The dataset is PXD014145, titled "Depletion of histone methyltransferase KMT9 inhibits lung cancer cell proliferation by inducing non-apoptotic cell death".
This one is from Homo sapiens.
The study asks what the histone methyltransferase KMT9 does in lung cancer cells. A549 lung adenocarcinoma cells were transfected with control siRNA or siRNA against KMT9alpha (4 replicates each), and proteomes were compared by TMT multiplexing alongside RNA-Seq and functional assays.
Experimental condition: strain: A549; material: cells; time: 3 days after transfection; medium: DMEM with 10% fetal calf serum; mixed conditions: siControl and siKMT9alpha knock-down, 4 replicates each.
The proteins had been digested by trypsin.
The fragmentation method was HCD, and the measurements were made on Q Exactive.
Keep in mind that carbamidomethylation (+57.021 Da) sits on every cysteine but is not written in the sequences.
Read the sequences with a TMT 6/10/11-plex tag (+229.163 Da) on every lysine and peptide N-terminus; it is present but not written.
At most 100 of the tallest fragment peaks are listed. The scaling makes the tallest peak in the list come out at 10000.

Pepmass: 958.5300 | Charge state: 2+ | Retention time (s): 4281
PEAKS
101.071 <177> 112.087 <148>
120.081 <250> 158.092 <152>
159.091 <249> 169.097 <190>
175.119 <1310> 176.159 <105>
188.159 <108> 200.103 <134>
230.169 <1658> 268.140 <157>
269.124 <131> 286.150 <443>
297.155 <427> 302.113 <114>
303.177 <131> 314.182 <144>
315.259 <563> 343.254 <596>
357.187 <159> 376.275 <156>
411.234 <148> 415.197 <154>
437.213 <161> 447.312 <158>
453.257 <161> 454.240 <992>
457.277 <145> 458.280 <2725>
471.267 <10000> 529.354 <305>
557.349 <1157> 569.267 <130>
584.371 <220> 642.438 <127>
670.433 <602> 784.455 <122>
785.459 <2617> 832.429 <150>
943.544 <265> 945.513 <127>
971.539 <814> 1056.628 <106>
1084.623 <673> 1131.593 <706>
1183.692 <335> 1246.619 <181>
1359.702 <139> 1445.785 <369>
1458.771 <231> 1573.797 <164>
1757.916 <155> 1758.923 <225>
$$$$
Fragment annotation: 101.071 is Imm-Q | 112.087 is Imm-R-NH3 | 120.081 is Imm-F | 158.092 is y1-NH3 | 159.091 is Imm-W | 169.097 is PA internal | 175.119 is y1 | 200.103 is AQ internal | 230.169 is whole tag | 286.150 is y2-NH3 | 297.155 is PAQ internal | 302.113 is DW internal | 303.177 is y2 | 315.259 is a1 | 343.254 is b1 | 357.187 is y3-NH3 | 415.197 is IDW internal | 453.257 is y4-H2O | 454.240 is y4-NH3 | 458.280 is b2 | 471.267 is y4 | 529.354 is a3 | 557.349 is b3 | 569.267 is y5-NH3 | 642.438 is a4 | 670.433 is b4 | 785.459 is b5 | 832.429 is y7 | 943.544 is a6 | 945.513 is y8 | 971.539 is b6 | 1056.628 is a7 | 1084.623 is b7 | 1131.593 is y9 | 1183.692 is b8 | 1246.619 is y10 | 1359.702 is y11 | 1445.785 is b10 | 1458.771 is y12 | 1573.797 is y13
ID: IDVIDWLVFDPAQR (very strong, 99%)
Precursor error: +2.5 ppm
Share of listed intensity explained: 93%
Bonds covered: 11 of 13
Protein's organism: Homo sapiens
Observed mass: 1915.045 Da